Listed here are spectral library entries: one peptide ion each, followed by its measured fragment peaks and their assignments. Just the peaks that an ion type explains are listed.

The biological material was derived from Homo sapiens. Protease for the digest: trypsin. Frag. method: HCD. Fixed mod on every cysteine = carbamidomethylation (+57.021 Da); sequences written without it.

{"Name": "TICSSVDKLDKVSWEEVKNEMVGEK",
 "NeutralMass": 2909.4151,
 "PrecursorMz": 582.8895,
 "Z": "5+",
 "ms2": {"102.06": [7, "immonium E"], "104.05": [2, "immonium M"], "129.10": [26, "y1-H2O"], "130.09": [4, "y1-NH3"], "133.04": [10, "immonium C(cam)"], "147.11": [9, "y1"], "187.14": [100, "a2"], "197.13": [2, "b2-H2O"], "215.14": [16, "b2"], "333.18": [7, "y3"], "403.69": [2, "y7^2"], "432.25": [2, "y4"], "517.27": [5, "y9^2"], "517.78": [5, "y9^2 iso1"], "563.28": [6, "y5"], "573.28": [2, "y10-NH3^2"], "646.31": [3, "y11^2"], "692.32": [2, "y6"], "716.70": [5, "y18^3"], "717.36": [2, "b13^2"], "782.87": [11, "y13^2"], "806.37": [15, "y7"], "817.09": [9, "y21^3"], "832.40": [10, "y14^2"], "846.09": [9, "y22^3"], "934.46": [2, "y8"]}}
How sure: almost certain